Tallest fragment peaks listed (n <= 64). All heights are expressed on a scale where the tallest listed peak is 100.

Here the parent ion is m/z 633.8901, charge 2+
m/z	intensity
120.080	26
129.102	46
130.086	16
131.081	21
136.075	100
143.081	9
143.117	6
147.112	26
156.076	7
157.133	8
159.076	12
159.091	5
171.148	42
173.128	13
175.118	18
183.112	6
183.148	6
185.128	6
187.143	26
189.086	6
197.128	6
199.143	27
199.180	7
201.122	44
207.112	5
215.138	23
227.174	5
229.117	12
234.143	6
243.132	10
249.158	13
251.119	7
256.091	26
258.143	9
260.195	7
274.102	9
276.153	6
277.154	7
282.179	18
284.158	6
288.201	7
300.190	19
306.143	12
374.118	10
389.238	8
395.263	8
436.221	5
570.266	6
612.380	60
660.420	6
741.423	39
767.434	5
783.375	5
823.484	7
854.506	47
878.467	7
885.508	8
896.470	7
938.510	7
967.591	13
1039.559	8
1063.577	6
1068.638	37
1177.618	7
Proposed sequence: VVTLLEPLNLR (firm)
Elemental formula: C58H103N15O16
Precursor error: -4.0 ppm
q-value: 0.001
Protein match: Uncharacterized protein C4orf54 homolog (E0CYV9)
Location: 735-745
Precursor neutral mass: 1265.766 Da
Stretches of unproven order: P7-N9
Ions assigned: [(612.380, "y5"), (854.506, "y7"), (171.148, "a2"), (741.423, "y6"), (1068.638, "y9"), (199.143, "b2"), (300.190, "b3"), (175.118, "y1"), (282.179, "b3-H2O"), (967.591, "y8"), (395.263, "b4-H2O"), (288.201, "y2")]

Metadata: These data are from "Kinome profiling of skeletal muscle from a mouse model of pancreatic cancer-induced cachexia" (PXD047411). The biological source of the sample is Mus musculus. Experimental condition: strain: C57BL/6J; material: quadriceps muscle; extract: multiplexed kinase inhibitor bead enrichment. For digestion, trypsin was used. Fragment spectra were generated by HCD and measured on Q Exactive HF.